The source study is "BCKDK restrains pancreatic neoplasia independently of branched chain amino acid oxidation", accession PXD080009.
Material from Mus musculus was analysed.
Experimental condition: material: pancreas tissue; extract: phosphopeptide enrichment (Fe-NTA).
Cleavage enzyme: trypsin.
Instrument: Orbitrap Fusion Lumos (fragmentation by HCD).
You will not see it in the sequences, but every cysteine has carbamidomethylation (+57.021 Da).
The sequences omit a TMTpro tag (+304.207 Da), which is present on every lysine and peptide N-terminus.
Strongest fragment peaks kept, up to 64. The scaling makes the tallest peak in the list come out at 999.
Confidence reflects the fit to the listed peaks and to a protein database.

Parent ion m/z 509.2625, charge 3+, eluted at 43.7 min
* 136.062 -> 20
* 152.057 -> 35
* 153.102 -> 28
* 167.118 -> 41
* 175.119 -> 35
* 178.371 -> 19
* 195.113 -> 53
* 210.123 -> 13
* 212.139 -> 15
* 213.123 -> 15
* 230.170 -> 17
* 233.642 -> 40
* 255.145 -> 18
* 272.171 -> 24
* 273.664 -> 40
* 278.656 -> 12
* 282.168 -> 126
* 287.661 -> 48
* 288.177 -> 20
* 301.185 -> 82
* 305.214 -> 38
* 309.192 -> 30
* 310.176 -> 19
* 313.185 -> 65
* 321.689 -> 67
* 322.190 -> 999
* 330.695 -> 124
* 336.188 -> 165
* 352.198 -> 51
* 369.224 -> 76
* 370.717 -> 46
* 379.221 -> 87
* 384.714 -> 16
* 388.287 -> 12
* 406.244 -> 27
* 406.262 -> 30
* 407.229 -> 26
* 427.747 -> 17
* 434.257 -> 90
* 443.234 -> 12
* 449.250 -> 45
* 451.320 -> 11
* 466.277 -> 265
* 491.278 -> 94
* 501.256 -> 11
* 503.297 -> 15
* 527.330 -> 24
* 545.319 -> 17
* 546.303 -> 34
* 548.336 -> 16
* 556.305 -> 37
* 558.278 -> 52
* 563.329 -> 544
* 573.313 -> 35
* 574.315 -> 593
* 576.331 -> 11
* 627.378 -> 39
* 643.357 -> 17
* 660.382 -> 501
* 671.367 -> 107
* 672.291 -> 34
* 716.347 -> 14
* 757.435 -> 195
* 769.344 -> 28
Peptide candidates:
* EGT[Phospho]PPPPPPPR - very strong
Precursor error: -0.4 ppm
Explained intensity: 61%
Cleavages seen: 10 of 10
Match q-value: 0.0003
Species: Mus musculus
Precursor neutral mass: 1524.766 Da
Residues whose order the peaks leave open: none
Interpreted peaks:
* 136.062 -> 20 [none]
* 152.057 -> 35 [none]
* 153.102 -> 28 [none]
* 167.118 -> 41 [internal PP-CO]
* 175.119 -> 35 [y1]
* 178.371 -> 19 [none]
* 195.113 -> 53 [internal PP]
* 210.123 -> 13 [none]
* 212.139 -> 15 [none]
* 213.123 -> 15 [none]
* 230.170 -> 17 [none]
* 233.642 -> 40 [y4^2]
* 255.145 -> 18 [y2-NH3]
* 272.171 -> 24 [y2]
* 273.664 -> 40 [none]
* 278.656 -> 12 [none]
* 282.168 -> 126 [y5^2]
* 287.661 -> 48 [none]
* 288.177 -> 20 [none]
* 301.185 -> 82 [none]
* 305.214 -> 38 [whole tag]
* 309.192 -> 30 [none]
* 310.176 -> 19 [none]
* 313.185 -> 65 [none]
* 321.689 -> 67 [none]
* 322.190 -> 999 [none]
* 330.695 -> 124 [y6^2]
* 336.188 -> 165 [none]
* 352.198 -> 51 [y3-NH3]
* 369.224 -> 76 [y3]
* 370.717 -> 46 [none]
* 379.221 -> 87 [y7^2]
* 384.714 -> 16 [none]
* 388.287 -> 12 [none]
* 406.244 -> 27 [none]
* 406.262 -> 30 [a1]
* 407.229 -> 26 [none]
* 427.747 -> 17 [y8^2]
* 434.257 -> 90 [b1]
* 443.234 -> 12 [none]
* 449.250 -> 45 [y4-NH3]
* 451.320 -> 11 [none]
* 466.277 -> 265 [y4]
* 491.278 -> 94 [b2]
* 501.256 -> 11 [none]
* 503.297 -> 15 [none]
* 527.330 -> 24 [none]
* 545.319 -> 17 [none]
* 546.303 -> 34 [y5-NH3]
* 548.336 -> 16 [none]
* 556.305 -> 37 [none]
* 558.278 -> 52 [none]
* 563.329 -> 544 [y5]
* 573.313 -> 35 [none]
* 574.315 -> 593 [b3-H3PO4]
* 576.331 -> 11 [none]
* 627.378 -> 39 [none]
* 643.357 -> 17 [y6-NH3]
* 660.382 -> 501 [y6]
* 671.367 -> 107 [b4-H3PO4]
* 672.291 -> 34 [b3]
* 716.347 -> 14 [none]
* 757.435 -> 195 [y7]
* 769.344 -> 28 [b4]